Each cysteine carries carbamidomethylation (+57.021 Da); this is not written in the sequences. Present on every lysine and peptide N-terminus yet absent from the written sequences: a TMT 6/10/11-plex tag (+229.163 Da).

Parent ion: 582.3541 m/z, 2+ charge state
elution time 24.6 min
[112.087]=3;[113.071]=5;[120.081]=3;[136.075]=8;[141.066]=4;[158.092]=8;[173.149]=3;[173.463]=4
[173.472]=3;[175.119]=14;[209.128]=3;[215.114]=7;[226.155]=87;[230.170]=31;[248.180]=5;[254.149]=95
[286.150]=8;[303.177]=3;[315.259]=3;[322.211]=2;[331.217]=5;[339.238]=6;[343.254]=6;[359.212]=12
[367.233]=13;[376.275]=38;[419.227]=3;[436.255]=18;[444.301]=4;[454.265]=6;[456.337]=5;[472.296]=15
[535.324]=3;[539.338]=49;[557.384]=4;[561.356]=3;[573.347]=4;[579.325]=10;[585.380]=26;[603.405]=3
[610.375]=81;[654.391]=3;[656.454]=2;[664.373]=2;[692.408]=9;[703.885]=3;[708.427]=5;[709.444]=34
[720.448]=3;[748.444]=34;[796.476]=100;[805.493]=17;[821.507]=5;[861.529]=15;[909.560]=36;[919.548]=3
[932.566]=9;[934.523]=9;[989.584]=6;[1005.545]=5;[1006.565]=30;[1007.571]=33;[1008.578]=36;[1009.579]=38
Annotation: [(175.119, "y1 +R"), (303.177, "y3 +AG"), (579.325, "y5 +YL"), (692.408, "y6 +I"), (805.493, "y7 +L"), (359.212, "b1 +E"), (472.296, "b2 +L"), (585.380, "b3 +I"), (748.444, "b4 +Y"), (861.529, "b5 +L"), (932.566, "b6 +A"), (989.584, "b7 +G"), (158.092, "y1-NH3"), (215.114, "y2-NH3"), (286.150, "y3-NH3"), (331.217, "a1"), (444.301, "a2"), (557.384, "a3"), (720.448, "a4"), (573.347, "precursor-H2O^2"), (112.087, "immonium R-NH3"), (136.075, "immonium Y"), (230.170, "intact tag")]
Match: ELIYLAGR [99%]
Modifications: only the fixed ones
Molecular formula: C51[13C]4H91N12[15N]O14
Calculated monoisotopic mass: 1162.6913 Da
Precursor mass error: +2.0 ppm
Share of listed intensity explained: 24%
Bond coverage: 7 of 7
Protein: Mmc1 C-terminal domain-containing protein (CTHT_0065250, G0SG69)
Protein's organism: Chaetomium thermophilum

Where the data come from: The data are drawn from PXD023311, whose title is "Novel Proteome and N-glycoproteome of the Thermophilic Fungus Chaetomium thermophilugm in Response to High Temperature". The sample was prepared from Thermochaetoides thermophila. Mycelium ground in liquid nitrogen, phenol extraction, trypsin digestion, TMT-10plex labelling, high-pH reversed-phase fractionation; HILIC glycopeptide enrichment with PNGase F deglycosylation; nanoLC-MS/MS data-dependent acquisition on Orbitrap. Experimental condition: strain: CGMCC 3.17990; material: mycelium; medium: CCM medium; time: 3 days growth; temperature: 30, 50 and 55 °C mixed in one TMT set; fraction: 15. The sample was digested using trypsin. Instrument used: Q Exactive Plus. Fragmentation used: HCD.